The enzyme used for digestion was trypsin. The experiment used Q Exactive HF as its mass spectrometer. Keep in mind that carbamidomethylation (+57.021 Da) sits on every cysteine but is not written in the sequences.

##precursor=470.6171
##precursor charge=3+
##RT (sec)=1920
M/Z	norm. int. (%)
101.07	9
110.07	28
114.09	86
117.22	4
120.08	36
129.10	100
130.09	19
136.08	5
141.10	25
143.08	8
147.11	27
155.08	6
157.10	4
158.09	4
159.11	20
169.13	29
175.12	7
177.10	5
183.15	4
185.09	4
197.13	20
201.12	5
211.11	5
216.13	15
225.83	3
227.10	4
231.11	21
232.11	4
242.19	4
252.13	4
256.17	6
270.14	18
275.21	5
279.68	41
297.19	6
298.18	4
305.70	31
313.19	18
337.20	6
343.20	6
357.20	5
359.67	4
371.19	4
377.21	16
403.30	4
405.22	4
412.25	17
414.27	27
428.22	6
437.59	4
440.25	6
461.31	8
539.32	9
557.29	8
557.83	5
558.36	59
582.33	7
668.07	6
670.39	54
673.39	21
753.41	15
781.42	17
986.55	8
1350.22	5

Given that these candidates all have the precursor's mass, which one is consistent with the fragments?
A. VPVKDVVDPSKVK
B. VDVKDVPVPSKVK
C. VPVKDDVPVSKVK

Answer: A

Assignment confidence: 0.98
Peak identities:
129.10 → y1-H2O+
130.09 → y1-NH3+
147.11 → y1+
169.13 → a2+
197.13 → b2+
279.68 → y5++
313.19 → int PSK
337.20 → y6++
343.20 → int VKD
412.25 → int PSKV
428.22 → int DPSK
440.25 → int PVKD
461.31 → y4+
539.32 → b5+
557.83 → y10++
558.36 → y5+
673.39 → y6+
986.55 → y9+